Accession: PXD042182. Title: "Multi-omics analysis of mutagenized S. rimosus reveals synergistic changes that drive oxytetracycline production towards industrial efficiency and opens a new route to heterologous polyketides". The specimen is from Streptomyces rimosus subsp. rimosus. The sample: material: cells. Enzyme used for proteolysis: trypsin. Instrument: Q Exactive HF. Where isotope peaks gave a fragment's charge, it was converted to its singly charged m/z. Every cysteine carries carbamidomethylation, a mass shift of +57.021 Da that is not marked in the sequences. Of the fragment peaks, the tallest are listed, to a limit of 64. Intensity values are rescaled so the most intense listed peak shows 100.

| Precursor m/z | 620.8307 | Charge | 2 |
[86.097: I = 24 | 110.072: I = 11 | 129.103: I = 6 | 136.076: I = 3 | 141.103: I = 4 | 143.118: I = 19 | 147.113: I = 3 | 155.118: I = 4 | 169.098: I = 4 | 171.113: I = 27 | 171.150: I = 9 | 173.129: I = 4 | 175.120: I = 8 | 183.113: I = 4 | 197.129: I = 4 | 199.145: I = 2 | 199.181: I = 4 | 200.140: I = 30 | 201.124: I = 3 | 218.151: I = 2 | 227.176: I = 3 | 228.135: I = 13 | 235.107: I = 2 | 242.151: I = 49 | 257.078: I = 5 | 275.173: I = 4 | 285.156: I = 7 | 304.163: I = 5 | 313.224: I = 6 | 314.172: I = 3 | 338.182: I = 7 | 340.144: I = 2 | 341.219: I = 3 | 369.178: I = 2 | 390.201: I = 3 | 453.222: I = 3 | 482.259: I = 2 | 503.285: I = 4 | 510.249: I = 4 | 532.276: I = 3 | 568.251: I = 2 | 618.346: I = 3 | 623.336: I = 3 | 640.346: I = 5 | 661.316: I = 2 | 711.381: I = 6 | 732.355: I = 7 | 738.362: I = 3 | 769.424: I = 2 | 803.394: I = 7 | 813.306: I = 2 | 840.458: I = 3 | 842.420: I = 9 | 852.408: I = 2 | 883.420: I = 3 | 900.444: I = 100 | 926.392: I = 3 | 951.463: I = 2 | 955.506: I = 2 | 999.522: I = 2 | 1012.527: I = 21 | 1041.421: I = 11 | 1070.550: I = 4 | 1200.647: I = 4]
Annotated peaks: [(175.120, "y1 +R"), (304.163, "y2 +E"), (532.276, "y4 +VE"), (661.316, "y5 +E"), (732.355, "y6 +A"), (803.394, "y7 +A"), (900.444, "y8 +P"), (999.522, "y9 +V"), (1070.550, "y10 +A"), (171.113, "b2 +GI"), (242.151, "b3 +A"), (341.219, "b4 +V"), (883.420, "y8-17"), (143.118, "a2"), (313.224, "a4"), (141.103, "internal PA-28"), (169.098, "internal PA"), (197.129, "internal VP"), (369.178, "internal PAAE"), (86.097, "L/I immonium")]
Suggested sequence: GIAVPAAEVEER [99%]
Modified residues: none | Chemical formula: C53H89N15O19 | Protein match: Leucine--tRNA ligase (leuS, A0ABY3Z6D1) | Residues: 705-716 | Organism: Streptomyces rimosus